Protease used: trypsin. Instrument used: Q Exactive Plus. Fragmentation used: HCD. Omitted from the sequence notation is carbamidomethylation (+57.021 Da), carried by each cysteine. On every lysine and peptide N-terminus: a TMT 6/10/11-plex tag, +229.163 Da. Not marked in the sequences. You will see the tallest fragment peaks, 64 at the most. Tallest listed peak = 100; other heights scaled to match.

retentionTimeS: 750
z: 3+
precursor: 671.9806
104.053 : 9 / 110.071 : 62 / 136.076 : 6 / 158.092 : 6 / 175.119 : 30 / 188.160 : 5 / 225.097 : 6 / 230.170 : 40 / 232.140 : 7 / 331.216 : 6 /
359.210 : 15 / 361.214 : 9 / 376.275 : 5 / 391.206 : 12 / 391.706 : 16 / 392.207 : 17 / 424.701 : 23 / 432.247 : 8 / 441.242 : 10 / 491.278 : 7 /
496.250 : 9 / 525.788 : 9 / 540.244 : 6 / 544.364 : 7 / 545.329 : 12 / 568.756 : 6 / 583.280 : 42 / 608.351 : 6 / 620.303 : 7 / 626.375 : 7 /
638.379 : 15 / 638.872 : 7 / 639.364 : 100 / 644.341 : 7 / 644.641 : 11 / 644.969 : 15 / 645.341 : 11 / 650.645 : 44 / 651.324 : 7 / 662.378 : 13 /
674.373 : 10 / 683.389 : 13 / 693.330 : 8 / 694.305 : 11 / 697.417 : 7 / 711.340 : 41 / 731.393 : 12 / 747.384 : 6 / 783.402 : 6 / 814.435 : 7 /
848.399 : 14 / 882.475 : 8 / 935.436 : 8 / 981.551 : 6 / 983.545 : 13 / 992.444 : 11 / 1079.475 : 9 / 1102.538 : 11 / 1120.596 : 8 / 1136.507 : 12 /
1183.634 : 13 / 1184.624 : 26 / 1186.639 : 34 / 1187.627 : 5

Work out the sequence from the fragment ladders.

The precursor m/z of 671.9806 at charge 3+ translates to a neutral mass of 2012.920 Da.

y series, read from the C-terminus, starting from water plus a proton (19.018):
y1 175.119: +156.101 = R
y2 232.140: +57.021 = G
y4 496.250: +264.110 = a gap (could be T + Y, in either order)
y5 583.280: +87.030 = S
y6 711.340: +128.060 = Q
y7 848.399: +137.059 = H
y9 992.444: +144.045 = a gap (could be G + S, in either order)
y10 1079.475: +87.031 = S
y11 1136.507: +57.032 = G
From the last y ion to the whole peptide (MH+): 877.42 = a gap of unknown composition

Series: b; read from: N-terminus; start: a proton (1.007):
b1 361.214: +360.207 = M with the terminal +229.16
b2 432.247: +71.033 = A
b3 545.329: +113.082 = L/I
b4 674.373: +129.044 = E
b5 731.393: +57.020 = G

Across the two ladders, b 731.393 to the complement of y 1136.507: 147.03 = M(+15.99)

Combined: MALEGM[Oxidation]GS[144.045]HQS[264.110]GR. These steps give only the mass of each gap. Mass does not tell L from I, so L stands for either.

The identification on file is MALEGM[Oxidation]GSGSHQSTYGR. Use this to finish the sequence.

144.045 Da is GS, whose residues add up to 144.053.
264.110 Da is TY, whose residues add up to 264.111.
The whole peptide comes to 2012.925 Da, against 2012.920 measured.

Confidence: high
Matched peaks: [(175.12, "y1"), (232.14, "y2"), (496.25, "y4"), (583.28, "y5"), (711.34, "y6"), (848.40, "y7"), (424.70, "y7++"), (992.44, "y9"), (1079.48, "y10"), (540.24, "y10++"), (1136.51, "y11"), (568.76, "y11++"), (361.21, "b1"), (432.25, "b2"), (545.33, "b3"), (674.37, "b4"), (731.39, "b5"), (158.09, "y1-NH3"), (693.33, "y6-H2O"), (694.31, "y6-NH3"), (814.44, "b6-CH4SO"), (1102.54, "b10-CH4SO"), (650.65, "p-CH4SO+++"), (104.05, "M immonium"), (110.07, "H immonium"), (136.08, "Y immonium"), (230.17, "tag ion")]